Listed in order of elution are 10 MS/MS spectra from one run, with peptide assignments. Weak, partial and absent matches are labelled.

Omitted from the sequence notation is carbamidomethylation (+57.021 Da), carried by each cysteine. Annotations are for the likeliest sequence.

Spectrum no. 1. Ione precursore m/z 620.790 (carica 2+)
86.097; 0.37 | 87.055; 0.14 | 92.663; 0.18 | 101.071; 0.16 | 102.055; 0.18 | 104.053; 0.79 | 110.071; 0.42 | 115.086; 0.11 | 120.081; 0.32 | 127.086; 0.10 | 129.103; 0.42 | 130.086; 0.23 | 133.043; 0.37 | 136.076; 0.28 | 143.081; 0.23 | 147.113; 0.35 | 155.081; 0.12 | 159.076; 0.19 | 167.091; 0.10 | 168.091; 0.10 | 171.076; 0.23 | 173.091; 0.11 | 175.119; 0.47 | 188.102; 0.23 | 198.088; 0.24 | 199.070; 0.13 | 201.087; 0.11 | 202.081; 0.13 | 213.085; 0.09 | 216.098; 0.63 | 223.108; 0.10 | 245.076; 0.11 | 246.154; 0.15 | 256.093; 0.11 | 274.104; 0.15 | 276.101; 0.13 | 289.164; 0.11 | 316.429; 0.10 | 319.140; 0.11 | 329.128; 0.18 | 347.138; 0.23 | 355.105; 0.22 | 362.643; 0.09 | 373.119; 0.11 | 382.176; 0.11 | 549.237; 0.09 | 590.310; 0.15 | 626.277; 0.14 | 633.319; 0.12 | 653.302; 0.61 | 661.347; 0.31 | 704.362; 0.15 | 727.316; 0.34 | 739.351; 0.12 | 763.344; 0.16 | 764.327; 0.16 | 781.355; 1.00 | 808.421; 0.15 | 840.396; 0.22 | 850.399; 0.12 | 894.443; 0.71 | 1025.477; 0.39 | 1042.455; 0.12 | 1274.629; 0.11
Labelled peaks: imm(L/I) at 86.097, a1 at 87.055, imm(Q) at 101.071, imm(M) at 104.053, imm(Y) at 136.076, y1 at 175.119, a2 at 188.102, b2-18 at 198.088, b2-17 at 199.070, int. SN at 202.081, b2 at 216.098, y2 at 289.164, a3 at 319.140, b3-18 at 329.128, b3 at 347.138, y6-18^2 at 382.176, y4-17 at 549.237, y5 at 653.302, y6-18 at 763.344, y6-17 at 764.327, y6 at 781.355, y7 at 894.443, y8 at 1025.477
Candidates, best first:
1) NTMIQSNYNR (confident)
Calculated monoisotopic mass: 1239.5666 Da

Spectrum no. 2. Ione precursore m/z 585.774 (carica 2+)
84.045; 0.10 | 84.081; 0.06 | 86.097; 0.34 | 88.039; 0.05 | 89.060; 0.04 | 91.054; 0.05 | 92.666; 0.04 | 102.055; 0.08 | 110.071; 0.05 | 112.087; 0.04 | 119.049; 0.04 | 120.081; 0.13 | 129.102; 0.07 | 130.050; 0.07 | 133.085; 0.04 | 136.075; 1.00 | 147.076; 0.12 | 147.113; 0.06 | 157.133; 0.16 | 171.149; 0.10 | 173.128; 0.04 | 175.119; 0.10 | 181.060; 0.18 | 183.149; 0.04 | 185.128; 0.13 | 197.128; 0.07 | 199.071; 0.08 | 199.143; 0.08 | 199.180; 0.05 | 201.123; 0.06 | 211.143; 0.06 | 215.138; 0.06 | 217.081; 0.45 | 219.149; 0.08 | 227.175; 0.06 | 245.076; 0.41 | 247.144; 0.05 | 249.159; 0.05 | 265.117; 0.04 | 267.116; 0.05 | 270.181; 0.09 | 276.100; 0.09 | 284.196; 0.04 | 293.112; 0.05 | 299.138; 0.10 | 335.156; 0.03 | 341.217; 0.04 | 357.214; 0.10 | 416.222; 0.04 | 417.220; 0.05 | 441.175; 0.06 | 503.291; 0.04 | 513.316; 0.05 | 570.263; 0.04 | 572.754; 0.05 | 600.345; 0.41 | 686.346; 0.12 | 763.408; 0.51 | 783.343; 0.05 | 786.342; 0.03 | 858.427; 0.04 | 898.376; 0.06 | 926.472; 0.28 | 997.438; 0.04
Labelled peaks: imm(E-18) at 84.045, imm(L/I) at 86.097, a1 at 88.039, imm(E) at 102.055, imm(R-17) at 112.087, y1-17 at 130.050, imm(Y) at 136.075, y1 at 147.076, int. PL-28 at 183.149, int. PL at 211.143, a2 at 217.081, b2 at 245.076, int. EY-28 at 265.117, int. EY at 293.112, y3 at 357.214, y4 at 513.316, int. YYSR at 570.263, y5 at 600.345, y6 at 763.408, y7 at 926.472
Candidates, best first:
1) DEYYSRPLQ (confident)
Calculated monoisotopic mass: 1169.5353 Da

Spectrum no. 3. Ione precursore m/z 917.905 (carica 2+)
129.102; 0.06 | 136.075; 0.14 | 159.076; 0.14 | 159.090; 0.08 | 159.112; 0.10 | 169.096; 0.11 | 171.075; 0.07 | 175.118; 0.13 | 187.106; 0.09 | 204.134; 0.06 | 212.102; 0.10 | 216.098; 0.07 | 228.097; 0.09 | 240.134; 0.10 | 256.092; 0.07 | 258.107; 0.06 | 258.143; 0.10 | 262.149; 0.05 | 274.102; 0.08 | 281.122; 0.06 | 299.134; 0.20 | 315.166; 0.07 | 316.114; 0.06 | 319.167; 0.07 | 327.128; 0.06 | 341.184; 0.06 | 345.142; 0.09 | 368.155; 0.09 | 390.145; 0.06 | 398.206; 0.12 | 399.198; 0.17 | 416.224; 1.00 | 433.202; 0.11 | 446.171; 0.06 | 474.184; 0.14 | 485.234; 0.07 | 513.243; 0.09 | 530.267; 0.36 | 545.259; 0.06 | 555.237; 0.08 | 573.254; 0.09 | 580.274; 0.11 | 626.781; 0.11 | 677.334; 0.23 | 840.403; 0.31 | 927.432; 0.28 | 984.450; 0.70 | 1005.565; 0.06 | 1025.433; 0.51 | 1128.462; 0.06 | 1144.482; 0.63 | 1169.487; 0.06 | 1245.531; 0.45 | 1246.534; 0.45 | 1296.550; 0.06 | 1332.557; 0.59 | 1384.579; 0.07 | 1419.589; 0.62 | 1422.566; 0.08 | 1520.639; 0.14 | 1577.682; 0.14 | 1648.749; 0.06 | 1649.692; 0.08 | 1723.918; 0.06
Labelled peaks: imm(Y) at 136.075, int. SA at 159.076, a2 at 159.112, b2-18 at 169.096, y1 at 175.118, b2 at 187.106, int. NP at 212.102, int. SAG at 216.098, b3-18 at 240.134, b3 at 258.143, y2 at 262.149, b4 at 315.166, y3 at 319.167, b5-18 at 398.206, y4-17 at 399.198, y4 at 416.224, b6-18 at 485.234, y5-17 at 513.243, y5 at 530.267, y6 at 677.334, y7 at 840.403, y8 at 927.432, y9 at 984.450, y10 at 1144.482, y11 at 1245.531, y11 isotope at 1246.534, y12 at 1332.557, b14 at 1419.589, y14 at 1520.639, y15 at 1577.682
Candidates, best first:
1) VSAGTSSTCGSYFNPGSR (confident)
Calculated monoisotopic mass: 1833.7952 Da

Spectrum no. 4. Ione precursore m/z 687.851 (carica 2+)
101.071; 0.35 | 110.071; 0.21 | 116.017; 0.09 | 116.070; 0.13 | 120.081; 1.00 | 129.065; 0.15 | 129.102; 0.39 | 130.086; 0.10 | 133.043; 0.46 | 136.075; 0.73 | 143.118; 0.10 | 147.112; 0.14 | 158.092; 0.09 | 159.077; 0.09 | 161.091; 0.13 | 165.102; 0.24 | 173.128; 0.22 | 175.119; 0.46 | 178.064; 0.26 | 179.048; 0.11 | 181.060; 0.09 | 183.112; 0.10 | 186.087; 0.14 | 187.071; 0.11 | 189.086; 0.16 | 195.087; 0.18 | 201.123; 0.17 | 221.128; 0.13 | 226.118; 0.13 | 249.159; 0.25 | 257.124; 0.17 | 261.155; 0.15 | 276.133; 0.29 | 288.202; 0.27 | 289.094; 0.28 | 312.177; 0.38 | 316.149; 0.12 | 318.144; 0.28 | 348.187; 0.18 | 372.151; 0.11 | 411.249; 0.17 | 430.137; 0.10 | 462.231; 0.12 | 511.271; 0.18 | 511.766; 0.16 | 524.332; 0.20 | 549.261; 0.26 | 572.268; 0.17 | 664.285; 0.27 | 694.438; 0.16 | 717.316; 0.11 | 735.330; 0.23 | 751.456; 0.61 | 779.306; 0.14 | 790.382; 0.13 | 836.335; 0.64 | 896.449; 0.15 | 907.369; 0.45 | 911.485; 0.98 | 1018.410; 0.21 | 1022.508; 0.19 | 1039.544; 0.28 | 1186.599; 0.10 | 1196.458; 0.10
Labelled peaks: imm(Q) at 101.071, imm(H) at 110.071, imm(F) at 120.081, imm(C(cam)) at 133.043, y1-17 at 158.092, a2 at 161.091, y1 at 175.119, b2 at 189.086, y2 at 312.177, b3-18 at 318.144, y3 at 411.249, y9-17^2 at 511.766, y4 at 524.332, y6 at 694.438, y7 at 751.456, y8 at 911.485, y9-17 at 1022.508, y9 at 1039.544, y10 at 1186.599
Candidates, best first:
1) STFQCGGILVHR (confident)
Calculated monoisotopic mass: 1373.6874 Da

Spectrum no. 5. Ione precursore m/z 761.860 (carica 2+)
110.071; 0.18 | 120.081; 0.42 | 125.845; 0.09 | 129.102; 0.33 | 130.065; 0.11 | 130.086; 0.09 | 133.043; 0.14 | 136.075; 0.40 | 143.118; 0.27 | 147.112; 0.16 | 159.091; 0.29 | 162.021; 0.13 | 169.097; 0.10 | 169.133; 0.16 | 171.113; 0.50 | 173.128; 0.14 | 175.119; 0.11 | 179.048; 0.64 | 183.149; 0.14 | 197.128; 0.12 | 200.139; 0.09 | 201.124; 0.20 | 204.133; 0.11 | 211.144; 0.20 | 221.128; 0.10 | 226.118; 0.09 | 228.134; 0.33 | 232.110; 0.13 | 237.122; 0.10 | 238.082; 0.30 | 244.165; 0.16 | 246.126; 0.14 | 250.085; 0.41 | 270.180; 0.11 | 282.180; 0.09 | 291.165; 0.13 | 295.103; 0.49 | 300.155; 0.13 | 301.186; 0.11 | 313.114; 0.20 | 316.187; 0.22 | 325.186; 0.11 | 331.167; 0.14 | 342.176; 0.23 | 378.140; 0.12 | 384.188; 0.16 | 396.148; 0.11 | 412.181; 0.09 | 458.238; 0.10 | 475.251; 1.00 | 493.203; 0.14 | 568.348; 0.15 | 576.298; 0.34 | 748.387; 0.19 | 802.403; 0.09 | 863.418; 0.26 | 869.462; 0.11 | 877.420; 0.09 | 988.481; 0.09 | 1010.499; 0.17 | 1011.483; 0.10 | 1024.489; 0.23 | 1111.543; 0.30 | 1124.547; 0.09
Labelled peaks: imm(F) at 120.081, y1-18 at 129.102, y1-17 at 130.086, y1 at 147.112, imm(W) at 159.091, y2 at 204.133, b3-18 at 238.082, y3 at 291.165, b4-18 at 295.103, b4 at 313.114, a5 at 384.188, b5 at 412.181, y5 at 475.251, y6 at 576.298, y8 at 863.418, y9 at 1010.499, y10 at 1111.543
Candidates, best first:
1) D[-18.0106]ASGVTFTWTPSSGK (likely)
2) DAS[-18.0106]GVTFTWTPSSGK (unlikely)
The doubt is over which residue is modified.

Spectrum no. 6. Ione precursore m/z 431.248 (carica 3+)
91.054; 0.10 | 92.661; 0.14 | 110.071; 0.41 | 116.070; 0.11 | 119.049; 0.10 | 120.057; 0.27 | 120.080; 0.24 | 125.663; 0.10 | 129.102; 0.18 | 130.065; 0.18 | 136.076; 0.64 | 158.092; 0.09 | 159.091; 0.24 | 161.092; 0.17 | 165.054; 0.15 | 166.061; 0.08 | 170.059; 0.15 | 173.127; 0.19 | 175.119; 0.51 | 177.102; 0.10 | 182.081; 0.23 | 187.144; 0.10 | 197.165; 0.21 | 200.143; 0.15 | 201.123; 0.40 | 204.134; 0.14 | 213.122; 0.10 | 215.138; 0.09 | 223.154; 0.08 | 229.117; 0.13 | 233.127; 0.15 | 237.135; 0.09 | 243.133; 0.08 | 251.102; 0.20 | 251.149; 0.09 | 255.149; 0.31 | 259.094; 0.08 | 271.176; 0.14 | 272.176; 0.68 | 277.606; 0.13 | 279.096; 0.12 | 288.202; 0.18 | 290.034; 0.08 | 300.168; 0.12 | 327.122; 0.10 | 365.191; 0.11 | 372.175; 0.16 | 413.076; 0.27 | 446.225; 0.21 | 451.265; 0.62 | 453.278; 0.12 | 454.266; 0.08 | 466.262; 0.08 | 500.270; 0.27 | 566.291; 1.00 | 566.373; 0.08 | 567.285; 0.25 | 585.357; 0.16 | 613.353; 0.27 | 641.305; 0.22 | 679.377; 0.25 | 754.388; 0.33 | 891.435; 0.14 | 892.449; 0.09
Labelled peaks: imm(Y) at 136.076, y1-17 at 158.092, y1 at 175.119, y2-17 at 271.176, y2 at 288.202, int. IEE at 372.175, y3 at 451.265, b4 at 500.270, y4 at 566.291, a5 at 585.357, b5 at 613.353, y5 at 679.377
Candidates, best first:
1) KIEEILDYLR (confident)
Calculated monoisotopic mass: 1290.7184 Da

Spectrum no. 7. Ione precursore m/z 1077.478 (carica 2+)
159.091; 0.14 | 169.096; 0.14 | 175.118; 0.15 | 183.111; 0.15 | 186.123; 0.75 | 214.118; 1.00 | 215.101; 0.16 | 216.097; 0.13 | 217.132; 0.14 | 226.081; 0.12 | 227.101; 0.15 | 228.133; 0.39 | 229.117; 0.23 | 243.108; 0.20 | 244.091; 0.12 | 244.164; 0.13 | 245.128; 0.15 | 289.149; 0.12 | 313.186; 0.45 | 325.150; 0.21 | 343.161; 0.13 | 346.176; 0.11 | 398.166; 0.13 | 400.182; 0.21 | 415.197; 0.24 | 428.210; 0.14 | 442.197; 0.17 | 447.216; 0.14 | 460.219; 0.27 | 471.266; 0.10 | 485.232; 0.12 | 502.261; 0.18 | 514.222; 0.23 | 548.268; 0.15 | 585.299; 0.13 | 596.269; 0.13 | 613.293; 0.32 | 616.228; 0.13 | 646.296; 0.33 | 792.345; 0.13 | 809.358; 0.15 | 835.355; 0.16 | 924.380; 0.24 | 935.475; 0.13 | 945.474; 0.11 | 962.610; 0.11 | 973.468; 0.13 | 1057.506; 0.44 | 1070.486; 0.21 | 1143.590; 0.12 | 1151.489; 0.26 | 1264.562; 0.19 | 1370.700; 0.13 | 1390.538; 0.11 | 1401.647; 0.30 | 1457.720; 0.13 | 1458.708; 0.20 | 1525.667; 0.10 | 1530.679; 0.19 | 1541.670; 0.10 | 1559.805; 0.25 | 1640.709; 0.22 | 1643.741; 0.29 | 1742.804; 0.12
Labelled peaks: imm(W) at 159.091, a2 at 186.123, b2 at 214.118, y2-18 at 228.133, y2-17 at 229.117, b3 at 313.186, y3-17 at 343.161, int. PFT at 346.176, int. DGQP at 398.166, int. VDGQ at 400.182, b4 at 428.210, y4 at 447.216, int. PFTN at 460.219, b5 at 485.232, a6 at 585.299, b6-17 at 596.269, b6 at 613.293, int. PFTNW at 646.296, int. PFTNWY at 809.358, y13 at 1541.670
Candidates, best first:
1) NVVDGQPFTNWYDNGSNQV (probable)
Calculated monoisotopic mass: 2152.9450 Da

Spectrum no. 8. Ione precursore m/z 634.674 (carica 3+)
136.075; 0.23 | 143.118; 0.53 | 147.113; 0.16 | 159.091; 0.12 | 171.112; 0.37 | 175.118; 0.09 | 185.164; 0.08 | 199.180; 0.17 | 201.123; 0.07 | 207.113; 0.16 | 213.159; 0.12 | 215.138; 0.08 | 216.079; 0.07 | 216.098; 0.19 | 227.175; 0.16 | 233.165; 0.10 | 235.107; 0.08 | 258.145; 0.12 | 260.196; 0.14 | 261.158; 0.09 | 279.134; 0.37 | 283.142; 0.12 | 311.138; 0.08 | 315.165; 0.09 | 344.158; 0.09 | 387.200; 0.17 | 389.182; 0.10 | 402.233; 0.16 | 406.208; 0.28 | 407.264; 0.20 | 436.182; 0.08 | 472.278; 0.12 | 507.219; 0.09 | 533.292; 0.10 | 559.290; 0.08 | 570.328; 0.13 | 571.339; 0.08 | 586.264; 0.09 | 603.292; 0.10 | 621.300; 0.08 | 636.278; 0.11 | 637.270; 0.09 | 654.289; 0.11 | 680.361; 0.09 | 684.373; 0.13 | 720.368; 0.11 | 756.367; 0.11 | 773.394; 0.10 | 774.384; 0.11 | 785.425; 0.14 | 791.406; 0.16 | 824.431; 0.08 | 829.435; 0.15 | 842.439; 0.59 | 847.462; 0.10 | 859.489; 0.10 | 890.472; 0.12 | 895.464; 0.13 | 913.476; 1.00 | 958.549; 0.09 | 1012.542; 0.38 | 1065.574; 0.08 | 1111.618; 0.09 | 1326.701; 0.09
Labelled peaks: imm(Y) at 136.075, a2 at 143.118, y1 at 147.113, b2 at 171.112, int. SF-28 at 207.113, int. SQ at 216.098, int. FI-28 at 233.165, int. SF at 235.107, b3 at 258.145, y2 at 260.196, int. FI at 261.158, int. YF-28 at 283.142, int. YF at 311.138, int. SQV at 315.165, int. AGTN at 344.158, b4-18 at 387.200, int. SFK[+43.0058] at 406.208, y3 at 407.264, int. GTNY at 436.182, b5-17 at 559.290, y4 at 570.328, y5 at 684.373, b7-18 at 773.394, b7-17 at 774.384, y6 at 785.425, b7 at 791.406, y7-18 at 824.431, y7 at 842.439, b8 at 890.472, y8-18 at 895.464, y8 at 913.476, y9 at 1012.542, y10 at 1111.618, y12 at 1326.701
Candidates, best first:
1) AVSFK[+43.0058]SQVVAGTNYFIK (probable)
Calculated monoisotopic mass: 1901.0047 Da

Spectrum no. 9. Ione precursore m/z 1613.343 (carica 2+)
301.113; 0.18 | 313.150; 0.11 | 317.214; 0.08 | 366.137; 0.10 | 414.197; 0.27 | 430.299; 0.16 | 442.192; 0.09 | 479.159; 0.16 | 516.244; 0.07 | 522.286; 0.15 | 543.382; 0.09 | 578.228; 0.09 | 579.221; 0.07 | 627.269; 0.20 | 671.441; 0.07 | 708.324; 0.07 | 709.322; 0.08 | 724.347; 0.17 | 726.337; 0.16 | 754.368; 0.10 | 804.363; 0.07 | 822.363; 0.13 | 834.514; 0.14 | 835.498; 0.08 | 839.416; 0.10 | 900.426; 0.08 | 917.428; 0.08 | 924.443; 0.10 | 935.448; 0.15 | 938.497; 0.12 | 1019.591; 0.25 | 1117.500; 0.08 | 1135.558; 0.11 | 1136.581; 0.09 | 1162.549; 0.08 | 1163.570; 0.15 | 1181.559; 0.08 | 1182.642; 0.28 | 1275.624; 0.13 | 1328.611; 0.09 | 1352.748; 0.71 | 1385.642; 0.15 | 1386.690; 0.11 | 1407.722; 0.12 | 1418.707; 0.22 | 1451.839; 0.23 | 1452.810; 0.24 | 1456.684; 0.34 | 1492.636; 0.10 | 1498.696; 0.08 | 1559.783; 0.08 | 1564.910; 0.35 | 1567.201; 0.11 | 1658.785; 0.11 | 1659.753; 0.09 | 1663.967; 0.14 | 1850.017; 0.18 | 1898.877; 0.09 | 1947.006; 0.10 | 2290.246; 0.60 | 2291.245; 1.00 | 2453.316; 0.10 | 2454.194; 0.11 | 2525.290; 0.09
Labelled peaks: int. DGQ at 301.113, int. PSQ at 313.150, y3 at 317.214, b4 at 414.197, y4 at 430.299, int. PSQE at 442.192, y5 at 543.382, int. PSQEGQ at 627.269, y6 at 671.441, b8-18 at 754.368, y7 at 834.514, b9-18 at 917.428, b9 at 935.448, y9 at 1019.591, y10 at 1182.642, y12 at 1352.748, y13 at 1451.839, y14 at 1564.910, y15 at 1663.967, y21 at 2290.246, y21 isotope at 2291.245, y22 at 2453.316
Candidates, best first:
1) LDGQISSAYPSQEGQVLVGIYGQYQLLGIK picked at isotope +1 (possible)
2) LDGQISSAYPSQEGQ[+0.9840]VLVGIYGQYQLLGIK (unlikely)
The extra dalton could be deamidation or an isotope peak.

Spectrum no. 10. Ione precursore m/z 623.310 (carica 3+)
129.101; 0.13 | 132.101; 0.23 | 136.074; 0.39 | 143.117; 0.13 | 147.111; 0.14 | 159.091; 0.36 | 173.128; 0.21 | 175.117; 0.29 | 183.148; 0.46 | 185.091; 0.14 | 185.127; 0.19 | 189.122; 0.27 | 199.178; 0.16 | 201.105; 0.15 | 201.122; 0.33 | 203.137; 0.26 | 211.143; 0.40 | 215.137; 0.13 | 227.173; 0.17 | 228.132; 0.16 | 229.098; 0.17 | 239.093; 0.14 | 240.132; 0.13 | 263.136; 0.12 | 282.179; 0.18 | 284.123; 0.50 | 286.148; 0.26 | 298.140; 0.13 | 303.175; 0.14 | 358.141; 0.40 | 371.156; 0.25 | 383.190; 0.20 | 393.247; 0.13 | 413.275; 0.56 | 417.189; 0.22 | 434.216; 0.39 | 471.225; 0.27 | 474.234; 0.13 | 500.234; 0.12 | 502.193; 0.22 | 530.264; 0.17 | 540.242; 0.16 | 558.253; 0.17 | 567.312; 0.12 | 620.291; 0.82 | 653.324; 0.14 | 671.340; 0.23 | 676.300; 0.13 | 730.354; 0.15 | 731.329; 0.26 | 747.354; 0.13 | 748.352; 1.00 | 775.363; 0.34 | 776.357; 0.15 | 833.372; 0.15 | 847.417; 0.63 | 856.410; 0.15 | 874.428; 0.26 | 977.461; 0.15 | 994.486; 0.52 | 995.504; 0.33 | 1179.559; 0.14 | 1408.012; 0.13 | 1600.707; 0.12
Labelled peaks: imm(W) at 159.091, a2 at 173.128, y1 at 175.117, int. SP at 185.091, b2 at 201.122, int. VQ at 228.132, b3-18 at 240.132, int. PAD at 284.123, y2-17 at 286.148, y2 at 303.175, int. SPAD at 371.156, int. PADV at 383.190, y3-17 at 417.189, y3 at 434.216, b5-18 at 474.234, y4 at 620.291, y5-17 at 731.329, y5 at 748.352, b8 at 775.363, y6 at 847.417, b9-18 at 856.410, b9 at 874.428, y7-17 at 977.461, y7 at 994.486
Candidates, best first:
1) VTGFSPADVFVQWMQR (confident)
Calculated monoisotopic mass: 1866.9087 Da

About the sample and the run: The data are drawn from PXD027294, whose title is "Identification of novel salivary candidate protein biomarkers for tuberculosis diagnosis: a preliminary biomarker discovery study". Sample origin: Homo sapiens. Conditions of this sample: material: saliva. The enzyme used for digestion was trypsin. MS/MS on Q Exactive, fragmentation by HCD.